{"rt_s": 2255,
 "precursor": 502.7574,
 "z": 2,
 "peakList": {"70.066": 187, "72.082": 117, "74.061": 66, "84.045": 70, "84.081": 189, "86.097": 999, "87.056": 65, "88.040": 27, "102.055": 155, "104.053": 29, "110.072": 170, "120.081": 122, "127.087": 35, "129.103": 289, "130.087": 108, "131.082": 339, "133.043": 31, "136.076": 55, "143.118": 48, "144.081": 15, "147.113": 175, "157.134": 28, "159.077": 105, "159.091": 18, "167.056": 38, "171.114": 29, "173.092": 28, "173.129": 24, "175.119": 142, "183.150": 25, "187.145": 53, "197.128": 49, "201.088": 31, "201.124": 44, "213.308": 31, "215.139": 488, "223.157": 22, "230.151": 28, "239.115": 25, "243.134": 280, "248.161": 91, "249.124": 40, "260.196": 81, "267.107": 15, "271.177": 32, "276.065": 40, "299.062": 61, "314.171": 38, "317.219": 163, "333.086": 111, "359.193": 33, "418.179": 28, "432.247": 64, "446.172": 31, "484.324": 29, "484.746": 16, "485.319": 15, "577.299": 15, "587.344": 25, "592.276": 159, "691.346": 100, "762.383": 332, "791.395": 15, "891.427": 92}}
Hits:
1) LEAVC[Carbamidomethyl]DGLK	almost certain, 99%
Elemental formula: C42H73N11O15S
Calculated monoisotopic mass: 1003.5008 Da
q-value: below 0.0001
Source protein: Tropomodulin (DPMN_023044, A0A9D4LKB8)
Position in protein: 226-234
Measured neutral mass: 1003.500 Da
Assignments: 72.08: V immonium, 84.05: E-18 immonium, 84.08: K-17 immonium, 86.10: L/I immonium, 88.04: D immonium, 102.06: E immonium, 129.10: y1-18, 130.09: y1-17, 133.04: C(cam) immonium, 143.12: internal AV-28, 147.11: y1, 171.11: internal AV, 173.09: internal EA-28, 201.09: internal EA, 215.14: a2, 243.13: b2, 260.20: y2, 276.07: internal C[Carbamidomethyl]D, 314.17: b3, 317.22: y3, 333.09: internal C[Carbamidomethyl]DG, 432.25: y4, 446.17: internal AVC[Carbamidomethyl]D, 592.28: y5, 691.35: y6, 762.38: y7, 891.43: y8

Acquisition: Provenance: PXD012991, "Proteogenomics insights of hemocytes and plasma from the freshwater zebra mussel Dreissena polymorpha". Species sampled: Dreissena polymorpha. Proteolysis was carried out with trypsin. The mass spectrometer was Q Exactive.